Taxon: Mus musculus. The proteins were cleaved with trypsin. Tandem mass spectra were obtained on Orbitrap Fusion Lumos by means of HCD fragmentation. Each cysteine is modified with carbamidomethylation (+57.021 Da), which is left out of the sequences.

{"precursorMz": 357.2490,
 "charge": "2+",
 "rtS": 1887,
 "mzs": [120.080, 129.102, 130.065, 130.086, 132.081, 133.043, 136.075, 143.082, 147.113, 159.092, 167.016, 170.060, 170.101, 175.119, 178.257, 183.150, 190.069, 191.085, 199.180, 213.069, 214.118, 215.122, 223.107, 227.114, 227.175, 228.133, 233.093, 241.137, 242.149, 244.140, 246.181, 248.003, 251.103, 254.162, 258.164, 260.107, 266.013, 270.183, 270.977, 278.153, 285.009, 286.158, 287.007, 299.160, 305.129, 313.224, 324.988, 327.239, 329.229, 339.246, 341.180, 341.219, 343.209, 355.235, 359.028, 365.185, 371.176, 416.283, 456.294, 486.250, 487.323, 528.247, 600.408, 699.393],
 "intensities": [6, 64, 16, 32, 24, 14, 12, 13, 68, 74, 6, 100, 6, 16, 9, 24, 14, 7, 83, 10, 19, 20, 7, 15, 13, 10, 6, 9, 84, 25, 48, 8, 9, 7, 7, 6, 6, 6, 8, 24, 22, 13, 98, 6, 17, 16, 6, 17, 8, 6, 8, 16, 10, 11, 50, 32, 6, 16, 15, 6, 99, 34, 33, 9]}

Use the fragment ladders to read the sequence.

The uncharged mass of the precursor at m/z 357.2490 (2+) is 712.483 Da.

Reading the y ions from the C-terminus, with water plus a proton (19.018) as the start:
y1 147.113: +128.095 = K
y2 246.181: +99.068 = V
y4 416.283: +170.102 = a gap that may be A + V, or G + L/I (this step gives no order)
y5 487.323: +71.040 = A
y6 600.408: +113.085 = L/I
Gap from the last y ion to MH+: 113.08 = L/I

Start at 1.007 (a proton) and follow the b series from the N-terminus:
b2 227.175: +226.168 = a gap consistent with L/I + L/I
b? 355.235: +128.060 = a gap that may be Q, or A + G (this step gives no order)
From the end of the b ladder to the whole peptide (MH+, less water): 340.25 = a gap that this step does not resolve

Joining the ladders at b 355.235 and y 416.283: 57.02 = G
Joining the ladders at b 355.235 and y 246.181: 113.08 = L/I

The peptide comes out as IIAGLVK, calculated mass 712.485 Da. Note that the steps do not separate L from I.

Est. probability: 98%
Annotation:
ion	m/z
y1-H2O	129.102
y1-NH3	130.086
y1	147.113
a2	199.180
b2	227.175
int(IAG)	242.149
y2	246.181
int(GLV)	270.183
a4	327.239
int(AGLV)	341.219
b4	355.235
y4	416.283
y5	487.323
y6	600.408